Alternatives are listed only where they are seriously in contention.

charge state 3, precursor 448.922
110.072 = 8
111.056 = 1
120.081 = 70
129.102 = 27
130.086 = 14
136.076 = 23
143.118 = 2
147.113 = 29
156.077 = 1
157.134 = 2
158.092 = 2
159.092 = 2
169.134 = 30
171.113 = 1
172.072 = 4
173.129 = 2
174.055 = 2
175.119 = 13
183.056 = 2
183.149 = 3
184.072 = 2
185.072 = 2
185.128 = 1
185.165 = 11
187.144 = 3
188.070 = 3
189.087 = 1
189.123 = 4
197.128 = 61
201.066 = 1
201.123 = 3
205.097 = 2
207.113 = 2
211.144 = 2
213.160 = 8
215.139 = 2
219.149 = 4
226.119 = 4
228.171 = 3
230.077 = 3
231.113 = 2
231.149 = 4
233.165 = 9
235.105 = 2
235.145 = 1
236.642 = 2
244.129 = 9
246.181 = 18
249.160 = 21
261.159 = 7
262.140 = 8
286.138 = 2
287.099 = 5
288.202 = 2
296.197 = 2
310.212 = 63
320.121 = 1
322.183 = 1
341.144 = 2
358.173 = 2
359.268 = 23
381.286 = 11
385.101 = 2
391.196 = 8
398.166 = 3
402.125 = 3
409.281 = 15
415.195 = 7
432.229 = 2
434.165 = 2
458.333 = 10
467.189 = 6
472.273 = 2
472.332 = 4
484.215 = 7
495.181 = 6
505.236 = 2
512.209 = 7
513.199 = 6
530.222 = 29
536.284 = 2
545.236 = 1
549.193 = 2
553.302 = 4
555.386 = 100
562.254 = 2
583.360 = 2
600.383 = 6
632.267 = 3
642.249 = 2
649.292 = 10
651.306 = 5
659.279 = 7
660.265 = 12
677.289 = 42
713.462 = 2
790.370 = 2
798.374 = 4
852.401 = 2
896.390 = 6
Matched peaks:
F immonium 120.081
y1-H2O 129.102
y1-NH3 130.086
y1 147.113
int. PV-CO 169.134
int. NG 172.072
int. IP-CO 183.149
int. VL-CO 185.165
int. PV 197.128
int. IP 211.144
int. VL 213.160
b2-H2O 226.119
y2-H2O 228.171
int. DN 230.077
int. FI-CO 233.165
b2 244.129
y2 246.181
int. FI 261.159
int. DNG 287.099
int. IPV 310.212
int. GDF 320.121
b3-NH3 341.144
b3 358.173
y3 359.268
b4-NH3 398.166
int. DNGD 402.125
int. PVLV 409.281
b4 415.195
int. NGDF 434.165
y4 458.333
b5-H2O 512.209
b5-NH3 513.199
b5 530.222
y5 555.386
a6 649.292
b6-H2O 659.279
b6-NH3 660.265
b6 677.289
b7 790.370
Rank 1: KDNGDFIPVLVK, probability 99%
Modifications: none
Theoretical neutral mass: 1343.7449 Da
Intensity explained: 74%
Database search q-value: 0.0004
Order not fixed by the main ion series: K1-D2

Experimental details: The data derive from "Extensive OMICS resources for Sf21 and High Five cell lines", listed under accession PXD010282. The study covers Spodoptera frugiperda and Trichoplusia ni. Conditions of this sample: strain: Sf21; material: cells; extract: tryptic peptides, high pH reversed-phase prefractionated; method: MaxQuant Andromeda peak list, HCD FTMS. Proteolysis was carried out with trypsin. Peaks come from MaxQuant's processed lists, in which most multiply charged fragments are given as 1+.